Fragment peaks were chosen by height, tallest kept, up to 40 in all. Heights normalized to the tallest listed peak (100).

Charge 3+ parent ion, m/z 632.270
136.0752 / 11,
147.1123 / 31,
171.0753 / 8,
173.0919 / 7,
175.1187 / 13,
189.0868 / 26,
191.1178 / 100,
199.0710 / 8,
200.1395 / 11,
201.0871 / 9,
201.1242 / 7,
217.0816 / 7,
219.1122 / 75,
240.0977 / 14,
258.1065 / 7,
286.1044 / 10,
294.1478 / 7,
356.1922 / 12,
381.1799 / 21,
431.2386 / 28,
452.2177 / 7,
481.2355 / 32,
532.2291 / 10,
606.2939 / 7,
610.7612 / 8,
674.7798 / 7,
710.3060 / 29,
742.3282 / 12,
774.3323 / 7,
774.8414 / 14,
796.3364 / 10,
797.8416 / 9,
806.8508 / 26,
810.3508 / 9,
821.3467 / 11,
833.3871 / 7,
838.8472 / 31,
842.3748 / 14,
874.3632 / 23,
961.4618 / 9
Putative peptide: FAEQAERYDDM[Oxidation]AASM[Oxidation]K (0.99)
Chemical formula: C78H119N21O30S2 | Matched intensity: 62% | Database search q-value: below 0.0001 | Source protein: 14-3-3 domain-containing protein (TRIADDRAFT_63361, B3S468) | Protein positions: 13-28 | Precursor neutral mass: 1893.788 Da | Residues whose order the peaks leave open: E6-A12
Assignments: {"y1": 147.1123, "y2": 294.1478, "y3": 381.1799, "y4": 452.2177, "y11^2": 674.7798, "y12^2": 710.3060, "y13^2": 774.3323, "y14^2": 838.8472, "y15^2": 874.3632, "b2": 219.1122, "y6-CH4SO": 606.2939, "y13-CH4SO^2": 742.3282, "y14-CH4SO^2": 806.8508, "a2": 191.1178, "internal-AE-CO": 173.0919, "internal-AE": 201.0871, "internal-EQ-H2O": 240.0977, "internal-EQ": 258.1065, "Y immonium": 136.0752}

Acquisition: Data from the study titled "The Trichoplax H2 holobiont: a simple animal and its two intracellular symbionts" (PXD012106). Sample source (organism): Trichoplax sp. H2. Recorded for this sample: material: whole animals. The digesting enzyme was trypsin. Spectra were acquired by HCD fragmentation; the instrument was Q Exactive.